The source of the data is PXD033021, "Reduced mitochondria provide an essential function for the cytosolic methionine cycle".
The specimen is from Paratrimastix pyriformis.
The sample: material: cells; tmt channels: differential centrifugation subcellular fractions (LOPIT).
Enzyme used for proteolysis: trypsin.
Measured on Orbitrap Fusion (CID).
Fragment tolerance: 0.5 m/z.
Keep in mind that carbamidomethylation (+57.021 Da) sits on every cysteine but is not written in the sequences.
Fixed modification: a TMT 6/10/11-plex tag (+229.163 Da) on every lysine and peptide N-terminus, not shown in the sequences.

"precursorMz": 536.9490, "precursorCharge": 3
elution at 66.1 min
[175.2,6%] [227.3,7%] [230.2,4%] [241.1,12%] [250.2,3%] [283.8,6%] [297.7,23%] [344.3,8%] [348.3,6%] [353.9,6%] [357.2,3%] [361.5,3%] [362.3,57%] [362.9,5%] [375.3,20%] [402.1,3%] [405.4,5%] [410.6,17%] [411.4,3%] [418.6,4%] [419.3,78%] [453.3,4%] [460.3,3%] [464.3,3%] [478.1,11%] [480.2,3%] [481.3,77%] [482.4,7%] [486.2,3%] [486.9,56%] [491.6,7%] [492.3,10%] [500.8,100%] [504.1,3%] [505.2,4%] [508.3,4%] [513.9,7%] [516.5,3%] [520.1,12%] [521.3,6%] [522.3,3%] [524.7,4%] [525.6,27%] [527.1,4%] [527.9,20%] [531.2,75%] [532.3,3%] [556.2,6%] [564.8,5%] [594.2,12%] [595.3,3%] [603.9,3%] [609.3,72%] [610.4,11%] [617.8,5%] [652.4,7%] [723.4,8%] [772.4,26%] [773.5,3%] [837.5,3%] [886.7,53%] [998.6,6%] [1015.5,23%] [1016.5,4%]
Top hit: NHLENYAYSIR - almost certain
Modified residues: only the fixed ones
Formula: C69[13C]4H110N19[15N]O21
Cleavages seen: 8 of 10
Protein: Heat shock cognate 70 kDa protein (PAPYR_3570, A0ABQ8ULX2)
Measured neutral mass: 1607.825 Da
Order not shown by the fragments: A7-Y8, S9-I10
Peak annotations:
[175.2,6%] [y1] [227.3,7%] [none] [230.2,4%] [none] [241.1,12%] [b2++] [250.2,3%] [none] [283.8,6%] [none] [297.7,23%] [b3++] [344.3,8%] [b1] [348.3,6%] [none] [353.9,6%] [none] [357.2,3%] [y3-H2O] [361.5,3%] [none] [362.3,57%] [b4++] [362.9,5%] [none] [375.3,20%] [y3] [402.1,3%] [none] [405.4,5%] [none] [410.6,17%] [b5-H2O++ or b5-NH3++] [411.4,3%] [none] [418.6,4%] [none] [419.3,78%] [b5++] [453.3,4%] [a2] [460.3,3%] [none] [464.3,3%] [b2-NH3] [478.1,11%] [none] [480.2,3%] [none] [481.3,77%] [b2] [482.4,7%] [b2 M+1] [486.2,3%] [none] [486.9,56%] [none] [491.6,7%] [none] [492.3,10%] [none] [500.8,100%] [b6++] [504.1,3%] [none] [505.2,4%] [none] [508.3,4%] [y8++] [513.9,7%] [none] [516.5,3%] [none] [520.1,12%] [none] [521.3,6%] [none] [522.3,3%] [none] [524.7,4%] [none] [525.6,27%] [none] [527.1,4%] [none] [527.9,20%] [none] [531.2,75%] [p-H2O+++] [532.3,3%] [none] [556.2,6%] [none] [564.8,5%] [y9++] [594.2,12%] [none] [595.3,3%] [none] [603.9,3%] [none] [609.3,72%] [y5] [610.4,11%] [y5 M+1] [617.8,5%] [b8++] [652.4,7%] [none] [723.4,8%] [b4] [772.4,26%] [y6] [773.5,3%] [y6 M+1] [837.5,3%] [b5] [886.7,53%] [none] [998.6,6%] [none] [1015.5,23%] [y8] [1016.5,4%] [y8 M+1]